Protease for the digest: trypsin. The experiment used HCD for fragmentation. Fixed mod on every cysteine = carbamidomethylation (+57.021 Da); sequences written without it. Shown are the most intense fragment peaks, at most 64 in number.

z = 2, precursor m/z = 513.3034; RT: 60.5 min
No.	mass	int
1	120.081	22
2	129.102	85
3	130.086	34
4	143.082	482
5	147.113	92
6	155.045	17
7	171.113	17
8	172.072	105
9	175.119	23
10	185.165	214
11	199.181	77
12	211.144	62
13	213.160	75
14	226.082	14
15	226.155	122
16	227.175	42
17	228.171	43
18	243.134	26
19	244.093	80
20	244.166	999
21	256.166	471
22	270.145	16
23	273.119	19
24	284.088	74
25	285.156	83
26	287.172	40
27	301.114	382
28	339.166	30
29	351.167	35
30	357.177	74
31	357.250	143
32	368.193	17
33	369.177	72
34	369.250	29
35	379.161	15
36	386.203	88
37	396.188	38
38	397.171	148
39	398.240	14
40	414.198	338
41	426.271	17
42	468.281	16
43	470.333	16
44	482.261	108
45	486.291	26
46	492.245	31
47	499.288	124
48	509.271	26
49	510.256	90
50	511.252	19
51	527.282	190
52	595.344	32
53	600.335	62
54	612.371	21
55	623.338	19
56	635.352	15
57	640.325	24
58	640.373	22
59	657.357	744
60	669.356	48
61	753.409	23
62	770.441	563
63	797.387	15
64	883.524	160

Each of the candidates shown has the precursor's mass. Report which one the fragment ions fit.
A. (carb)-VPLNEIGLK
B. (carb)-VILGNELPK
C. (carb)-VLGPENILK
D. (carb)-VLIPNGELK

(carb)-VILGNELPK (B).

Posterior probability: 99%
What each peak is: y1-H2O 129.102, y1-NH3 130.086, b1 143.082, y1 147.113, internal-LG 171.113, internal-GN 172.072, internal-IL-CO 199.181, internal-LP 211.144, internal-NE-H2O 226.082, y2-H2O 226.155, internal-IL 227.175, a2 228.171, internal-EL 243.134, internal-NE 244.093, y2 244.166, b2 256.166, internal-LGN 285.156, internal-GNE 301.114, internal-NEL-H2O 339.166, internal-NEL 357.177, y3 357.250, b3 369.250, internal-ILGN 398.240, internal-LGNE 414.198, b4 426.271, y4-H2O 468.281, y4 486.291, y5 600.335, y6-NH3 640.325, y6 657.357, b6 669.356, y7-NH3 753.409, y7 770.441, y8 883.524